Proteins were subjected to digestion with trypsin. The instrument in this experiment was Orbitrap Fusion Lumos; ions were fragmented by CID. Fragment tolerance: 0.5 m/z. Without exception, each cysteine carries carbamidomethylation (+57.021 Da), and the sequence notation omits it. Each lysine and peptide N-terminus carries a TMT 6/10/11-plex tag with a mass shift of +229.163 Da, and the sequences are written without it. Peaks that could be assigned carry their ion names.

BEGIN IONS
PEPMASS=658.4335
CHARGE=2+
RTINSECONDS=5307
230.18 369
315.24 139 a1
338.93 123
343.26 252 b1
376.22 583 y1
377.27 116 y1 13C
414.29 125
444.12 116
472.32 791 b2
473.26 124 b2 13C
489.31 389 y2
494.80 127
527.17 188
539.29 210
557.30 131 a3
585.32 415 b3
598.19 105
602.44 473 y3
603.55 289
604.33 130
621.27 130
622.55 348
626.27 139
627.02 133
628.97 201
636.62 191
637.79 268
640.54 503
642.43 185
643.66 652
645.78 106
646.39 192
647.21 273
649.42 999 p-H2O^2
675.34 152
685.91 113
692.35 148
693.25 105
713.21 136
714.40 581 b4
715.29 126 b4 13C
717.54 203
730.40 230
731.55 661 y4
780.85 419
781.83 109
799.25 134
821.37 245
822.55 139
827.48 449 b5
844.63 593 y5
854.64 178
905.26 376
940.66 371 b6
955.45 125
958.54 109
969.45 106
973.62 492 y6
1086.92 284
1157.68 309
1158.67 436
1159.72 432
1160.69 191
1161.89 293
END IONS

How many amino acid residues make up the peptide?
Number of residues: 7.

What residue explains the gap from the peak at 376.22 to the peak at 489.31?
The spacing comes out at 113.09. That corresponds to leucine or isoleucine (L/I), residue mass 113.08.

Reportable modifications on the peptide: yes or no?
No, there is none to report.

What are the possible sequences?
LEIELLK
Certainty: very strong, 99%

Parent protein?
Protein FAM107B (FAM107B, Q9H098), residues 80 to 86 (other genes whose proteins hold it: 2).